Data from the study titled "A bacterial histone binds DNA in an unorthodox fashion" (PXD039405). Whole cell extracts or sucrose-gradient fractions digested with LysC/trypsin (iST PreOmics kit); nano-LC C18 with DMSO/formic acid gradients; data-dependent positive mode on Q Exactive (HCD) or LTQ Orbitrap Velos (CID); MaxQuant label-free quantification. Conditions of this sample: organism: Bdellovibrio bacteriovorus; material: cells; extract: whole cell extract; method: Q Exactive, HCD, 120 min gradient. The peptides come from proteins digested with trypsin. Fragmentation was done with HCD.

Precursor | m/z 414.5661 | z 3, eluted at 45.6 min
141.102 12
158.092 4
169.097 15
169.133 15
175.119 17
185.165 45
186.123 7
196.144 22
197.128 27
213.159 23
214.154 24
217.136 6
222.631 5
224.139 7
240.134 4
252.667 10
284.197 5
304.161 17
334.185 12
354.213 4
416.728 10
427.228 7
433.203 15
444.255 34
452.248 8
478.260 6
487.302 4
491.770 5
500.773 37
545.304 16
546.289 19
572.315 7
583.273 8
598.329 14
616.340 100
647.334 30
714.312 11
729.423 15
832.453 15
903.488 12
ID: QIPAK(+57.02)TLEER
Conf.: high, 90%
Modifications: carbamidomethylation on K5; Molecular formula: C53H92N16O18; Matched intensity: 36%; Source protein: Copper-containing nitrite reductase (B9G79_06270, A0A1Z3N6X4); Taxon: Bdellovibrio bacteriovorus; Precursor neutral mass: 1240.676 Da; Residues the ladder does not order: Q1-I2
Fragment annotation:
| m/z | ion |
|---|---|
| 500.77 | y8^2+ |
| 647.33 | y5 |
| 214.15 | a2 |
| 546.29 | y4 |
| 304.16 | y2 |
| 175.12 | y1 |
| 832.45 | y6 |
| 433.20 | y3 |
| 903.49 | y7 |
| 334.19 | y8^3+ |
| 416.73 | y6^2+ |
| 452.25 | y7^2+ |
| 224.14 | b2-18 |
| 491.77 | y8-18^2+ |
| 158.09 | y1-17 |
| 354.21 | int PAK(+57.02) |